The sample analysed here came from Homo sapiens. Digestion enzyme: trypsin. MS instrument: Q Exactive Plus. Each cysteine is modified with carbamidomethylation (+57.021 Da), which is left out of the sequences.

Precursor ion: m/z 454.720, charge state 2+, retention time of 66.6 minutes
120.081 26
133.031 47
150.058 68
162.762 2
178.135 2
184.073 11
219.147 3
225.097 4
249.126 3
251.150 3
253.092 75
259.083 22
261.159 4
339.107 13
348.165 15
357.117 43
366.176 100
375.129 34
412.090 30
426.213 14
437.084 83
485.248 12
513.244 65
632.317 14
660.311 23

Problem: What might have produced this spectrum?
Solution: DHLFFVM
Match confidence: confident, 98%
Runners-up: -

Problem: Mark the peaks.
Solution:
m/z 120.08: F immonium
m/z 150.06: y1
m/z 225.10: a2
m/z 249.13: y2
m/z 251.15: internal HL
m/z 253.09: b2
m/z 261.16: internal LF
m/z 348.17: b3-H2O
m/z 366.18: b3
m/z 485.25: a4
m/z 513.24: b4
m/z 632.32: a5
m/z 660.31: b5

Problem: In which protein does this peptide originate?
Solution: Protein kinase C delta type (PRKCD, Q05655), residues 421 to 427.